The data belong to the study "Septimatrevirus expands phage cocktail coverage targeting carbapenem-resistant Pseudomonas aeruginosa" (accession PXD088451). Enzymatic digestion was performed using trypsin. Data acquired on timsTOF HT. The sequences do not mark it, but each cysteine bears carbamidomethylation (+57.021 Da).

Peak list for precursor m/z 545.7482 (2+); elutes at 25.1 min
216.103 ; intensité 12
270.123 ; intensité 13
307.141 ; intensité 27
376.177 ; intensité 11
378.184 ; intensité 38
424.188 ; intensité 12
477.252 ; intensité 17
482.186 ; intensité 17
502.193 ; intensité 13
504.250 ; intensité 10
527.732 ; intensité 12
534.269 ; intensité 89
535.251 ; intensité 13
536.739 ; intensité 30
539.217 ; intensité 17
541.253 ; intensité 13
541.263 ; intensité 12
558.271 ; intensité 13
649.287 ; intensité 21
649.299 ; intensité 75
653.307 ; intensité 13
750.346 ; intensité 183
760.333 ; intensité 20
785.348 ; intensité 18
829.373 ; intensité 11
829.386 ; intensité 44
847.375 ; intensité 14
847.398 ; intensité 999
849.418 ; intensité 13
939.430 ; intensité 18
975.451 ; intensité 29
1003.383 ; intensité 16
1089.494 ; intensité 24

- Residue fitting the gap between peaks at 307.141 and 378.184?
  The step is 71.043; alanine (A) has residue mass 71.037 and matches it.

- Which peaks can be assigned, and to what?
  307.141 -> y2, 378.184 -> y3, 477.252 -> y4, 534.269 -> y5, 649.299 -> y6, 750.346 -> y7, 847.398 -> y8, 829.386 -> y8-18, 424.188 -> b5-18, 539.217 -> b6-18, 536.739 -> precursor-18^2, 541.263 -> int(PTDGVA)

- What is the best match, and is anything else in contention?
  GGEPTDGVACK, 0.99

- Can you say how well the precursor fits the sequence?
  By calculation the m/z is 545.7453, which means an error of +5.3 ppm.